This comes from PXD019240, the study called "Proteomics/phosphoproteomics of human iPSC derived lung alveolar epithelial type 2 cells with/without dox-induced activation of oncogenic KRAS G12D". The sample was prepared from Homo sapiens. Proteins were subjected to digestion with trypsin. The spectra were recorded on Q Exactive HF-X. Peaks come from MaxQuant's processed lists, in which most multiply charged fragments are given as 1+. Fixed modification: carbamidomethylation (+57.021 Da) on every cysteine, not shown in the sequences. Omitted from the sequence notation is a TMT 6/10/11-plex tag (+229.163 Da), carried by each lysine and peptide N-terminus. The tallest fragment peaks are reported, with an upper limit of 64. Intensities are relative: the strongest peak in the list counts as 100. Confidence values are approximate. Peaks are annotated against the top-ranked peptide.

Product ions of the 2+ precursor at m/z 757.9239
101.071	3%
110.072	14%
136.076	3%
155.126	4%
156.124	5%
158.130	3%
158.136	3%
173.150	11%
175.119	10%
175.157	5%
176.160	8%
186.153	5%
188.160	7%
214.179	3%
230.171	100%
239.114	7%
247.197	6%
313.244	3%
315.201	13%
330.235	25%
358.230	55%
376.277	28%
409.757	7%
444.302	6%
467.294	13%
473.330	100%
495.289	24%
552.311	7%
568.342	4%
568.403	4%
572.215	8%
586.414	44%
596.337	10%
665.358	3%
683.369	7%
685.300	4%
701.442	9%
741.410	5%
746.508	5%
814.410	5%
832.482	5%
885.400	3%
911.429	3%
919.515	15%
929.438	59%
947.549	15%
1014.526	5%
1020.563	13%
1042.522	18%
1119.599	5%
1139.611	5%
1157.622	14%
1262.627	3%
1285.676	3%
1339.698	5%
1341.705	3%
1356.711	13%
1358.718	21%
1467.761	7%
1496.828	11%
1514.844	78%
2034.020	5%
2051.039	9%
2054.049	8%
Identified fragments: {"y1": 376.277, "y2": 473.330, "y3": 586.414, "y4": 701.442, "y5": 832.482, "y6": 919.515, "y7": 1020.563, "y8": 1157.622, "b1": 358.230, "b2": 495.289, "b3": 596.337, "b4": 683.369, "b5": 814.410, "b6": 929.438, "b7": 1042.522, "y3-H2O": 568.403, "y8-H2O": 1139.611, "b4-H2O": 665.358, "b6-H2O": 911.429, "a1": 330.235, "a2": 467.294, "a3": 568.342, "a7": 1014.526, "precursor": 1514.844, "internal-HT": 239.114, "Imm-Q": 101.071, "Imm-H": 110.072, "whole tag": 230.171}
Putative peptide: QHTSMDLPK
Chance of being right: 0.99
Molecular formula: C60[13C]8H113N15[15N]2O19S; Monoisotopic mass: 1513.8328 Da; Error: +0.3 ppm; Matched intensity: 73%; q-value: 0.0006; Order taken from the database: none